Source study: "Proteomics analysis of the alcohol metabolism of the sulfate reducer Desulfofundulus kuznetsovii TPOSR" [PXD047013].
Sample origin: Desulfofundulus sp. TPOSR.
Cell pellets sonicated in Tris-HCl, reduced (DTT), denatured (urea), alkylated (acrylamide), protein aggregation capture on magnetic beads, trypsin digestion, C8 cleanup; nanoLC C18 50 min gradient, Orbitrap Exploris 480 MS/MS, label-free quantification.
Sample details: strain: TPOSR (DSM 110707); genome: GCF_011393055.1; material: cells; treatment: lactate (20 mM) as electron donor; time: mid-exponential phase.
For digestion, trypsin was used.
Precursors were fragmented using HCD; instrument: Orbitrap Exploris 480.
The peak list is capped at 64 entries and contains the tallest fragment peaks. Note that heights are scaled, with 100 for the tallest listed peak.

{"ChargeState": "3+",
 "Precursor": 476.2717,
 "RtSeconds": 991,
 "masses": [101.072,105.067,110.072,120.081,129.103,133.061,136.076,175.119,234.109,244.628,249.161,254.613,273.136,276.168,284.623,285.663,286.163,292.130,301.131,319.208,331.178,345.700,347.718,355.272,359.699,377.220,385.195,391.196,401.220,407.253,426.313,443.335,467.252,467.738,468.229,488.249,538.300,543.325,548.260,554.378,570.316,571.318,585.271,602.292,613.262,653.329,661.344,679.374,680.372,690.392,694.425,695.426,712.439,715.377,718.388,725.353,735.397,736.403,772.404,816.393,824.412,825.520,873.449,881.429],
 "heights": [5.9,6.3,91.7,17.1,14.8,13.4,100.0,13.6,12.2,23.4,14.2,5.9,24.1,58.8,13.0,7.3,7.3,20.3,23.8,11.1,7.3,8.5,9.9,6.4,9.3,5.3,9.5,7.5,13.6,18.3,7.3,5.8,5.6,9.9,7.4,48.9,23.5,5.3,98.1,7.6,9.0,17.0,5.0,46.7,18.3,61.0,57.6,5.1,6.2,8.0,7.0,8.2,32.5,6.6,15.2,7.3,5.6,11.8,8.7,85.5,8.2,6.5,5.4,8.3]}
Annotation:
ion	m/z
y1 +R	175.12
y2 +T	276.17
y3 +D	391.20
y4 +P	488.25
y4++	244.63
y5 +N	602.29
y6 +I	715.38
y7 +G	772.40
y8 +T	873.45
b3 +KIL	355.27
b4 +A	426.31
b7 +QTG	712.44
b8 +I	825.52
y5-NH3	585.27
b6-H2O++	319.21
b7-H2O	694.43
b7-H2O++	347.72
imm Q	101.07
Hits:
1) KILAQTGINPDTR | strong
Modifications: none
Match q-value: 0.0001
From protein: Small ribosomal subunit protein uS13 (rpsM, A0A1M6GA40)
Position in protein: 32-44